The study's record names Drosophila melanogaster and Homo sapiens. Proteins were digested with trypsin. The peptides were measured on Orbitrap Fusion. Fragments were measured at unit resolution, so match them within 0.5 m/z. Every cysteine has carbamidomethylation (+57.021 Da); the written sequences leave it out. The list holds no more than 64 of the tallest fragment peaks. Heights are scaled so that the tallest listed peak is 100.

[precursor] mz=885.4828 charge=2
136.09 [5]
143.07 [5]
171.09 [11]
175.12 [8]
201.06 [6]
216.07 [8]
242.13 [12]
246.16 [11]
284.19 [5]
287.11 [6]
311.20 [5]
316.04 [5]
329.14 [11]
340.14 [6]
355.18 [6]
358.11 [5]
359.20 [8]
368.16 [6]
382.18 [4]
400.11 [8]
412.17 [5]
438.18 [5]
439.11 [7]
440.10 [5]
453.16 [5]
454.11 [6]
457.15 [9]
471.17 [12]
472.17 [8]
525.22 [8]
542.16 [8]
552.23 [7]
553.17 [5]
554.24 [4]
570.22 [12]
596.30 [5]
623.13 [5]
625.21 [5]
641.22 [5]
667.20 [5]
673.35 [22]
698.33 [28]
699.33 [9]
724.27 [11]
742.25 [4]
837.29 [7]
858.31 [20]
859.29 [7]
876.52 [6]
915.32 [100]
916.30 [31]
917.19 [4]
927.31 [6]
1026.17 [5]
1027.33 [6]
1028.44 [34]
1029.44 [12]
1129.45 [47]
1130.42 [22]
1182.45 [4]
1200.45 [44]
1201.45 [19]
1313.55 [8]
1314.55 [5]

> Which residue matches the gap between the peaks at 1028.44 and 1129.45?
A difference of 101.01 is observed; it matches threonine (T), residue mass 101.05.

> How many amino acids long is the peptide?
Its length is 17 residues.

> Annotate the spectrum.
175.12 [y_1], 246.16 [y_2], 359.20 [y_3], 698.33 [y_6], 858.31 [y_7], 915.32 [y_8], 1028.44 [y_9], 1129.45 [y_10], 1200.45 [y_11], 1313.55 [y_12], 171.09 [b_2], 242.13 [b_3], 329.14 [b_4], 457.15 [b_5], 570.22 [b_6], 641.22 [b_7], 742.25 [b_8], 1182.45 [y_11-H2O], 311.20 [b_4-H2O], 439.11 [b_5-H2O], 552.23 [b_6-H2O], 623.13 [b_7-H2O], 724.27 [b_8-H2O], 837.29 [b_9-H2O], 143.07 [a_2], 542.16 [a_6], 876.52 [precursor-H2O^2], 699.33 [y_6 M+1], 859.29 [y_7 M+1], 916.30 [y_8 M+1], 1029.44 [y_9 M+1], 1130.42 [y_10 M+1], 1201.45 [y_11 M+1], 1314.55 [y_12 M+1]

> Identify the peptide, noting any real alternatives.
VAASQLATLGCPELIAR (prob. 99%)

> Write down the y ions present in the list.
y1, y2, y3, y6, y7, y8, y9, y10, y11 and y12.